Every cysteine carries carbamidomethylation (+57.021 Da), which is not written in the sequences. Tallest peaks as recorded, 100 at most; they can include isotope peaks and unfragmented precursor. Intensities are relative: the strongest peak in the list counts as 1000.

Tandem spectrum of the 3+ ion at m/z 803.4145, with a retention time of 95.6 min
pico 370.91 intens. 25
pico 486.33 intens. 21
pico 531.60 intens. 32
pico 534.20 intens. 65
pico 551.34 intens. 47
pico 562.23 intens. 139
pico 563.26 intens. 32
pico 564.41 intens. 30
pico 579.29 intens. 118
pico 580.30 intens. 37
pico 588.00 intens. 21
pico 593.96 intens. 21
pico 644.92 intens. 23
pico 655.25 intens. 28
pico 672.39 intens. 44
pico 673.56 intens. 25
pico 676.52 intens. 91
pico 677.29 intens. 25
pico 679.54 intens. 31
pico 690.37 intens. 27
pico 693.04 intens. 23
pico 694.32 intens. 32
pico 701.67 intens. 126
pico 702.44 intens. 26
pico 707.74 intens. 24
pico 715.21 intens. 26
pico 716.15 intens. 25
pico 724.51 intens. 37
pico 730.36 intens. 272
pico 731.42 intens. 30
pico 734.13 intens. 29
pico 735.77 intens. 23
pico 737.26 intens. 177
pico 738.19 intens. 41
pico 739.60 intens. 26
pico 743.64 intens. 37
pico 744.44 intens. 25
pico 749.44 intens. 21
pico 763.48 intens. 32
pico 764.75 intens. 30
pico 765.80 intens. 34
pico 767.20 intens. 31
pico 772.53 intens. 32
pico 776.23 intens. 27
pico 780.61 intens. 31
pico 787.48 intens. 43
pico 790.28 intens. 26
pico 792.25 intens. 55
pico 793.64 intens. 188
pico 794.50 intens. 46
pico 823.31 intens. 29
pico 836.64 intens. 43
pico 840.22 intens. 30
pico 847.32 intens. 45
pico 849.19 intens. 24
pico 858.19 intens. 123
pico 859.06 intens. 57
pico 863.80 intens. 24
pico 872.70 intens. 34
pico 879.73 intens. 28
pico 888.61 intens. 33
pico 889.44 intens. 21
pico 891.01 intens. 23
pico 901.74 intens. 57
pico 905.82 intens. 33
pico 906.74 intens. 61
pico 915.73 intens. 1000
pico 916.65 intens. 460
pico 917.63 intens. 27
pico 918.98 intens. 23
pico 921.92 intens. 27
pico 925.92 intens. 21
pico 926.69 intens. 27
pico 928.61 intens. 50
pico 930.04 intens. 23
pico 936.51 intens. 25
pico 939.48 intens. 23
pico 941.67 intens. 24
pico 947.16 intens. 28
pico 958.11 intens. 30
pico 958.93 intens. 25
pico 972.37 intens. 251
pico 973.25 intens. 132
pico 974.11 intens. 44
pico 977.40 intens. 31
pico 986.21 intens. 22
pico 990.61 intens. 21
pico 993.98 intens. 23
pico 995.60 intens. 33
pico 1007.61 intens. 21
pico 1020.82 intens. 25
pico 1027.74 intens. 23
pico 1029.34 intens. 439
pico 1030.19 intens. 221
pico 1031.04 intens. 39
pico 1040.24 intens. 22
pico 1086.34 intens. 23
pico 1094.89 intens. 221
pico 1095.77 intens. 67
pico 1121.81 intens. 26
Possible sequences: {"GYMNIDELANLLDVSTQTVRR": "firm"}
Modifications: none; Theoretical neutral mass: 2407.2166 Da; Error: +2.1 ppm; Bonds covered: 8 of 20
Marked peaks:
y_12^2: 701.67
y_13^2: 737.26
y_14^2: 793.64
y_15^2: 858.19
y_16^2: 915.73
y_17^2: 972.37
y_18^2: 1029.34
y_19^2: 1094.89
y_19^3: 730.36
b_5: 579.29
b_6: 694.32
b_7: 823.31
b_8: 936.51
b_5-NH3: 562.23
b_5-NH3 isotope: 563.26
b_5 isotope: 580.30

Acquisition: enzyme=trypsin. Fragmentation: CID; instrument: LTQ Orbitrap Elite. Fragment m/z values are accurate only to about 0.5.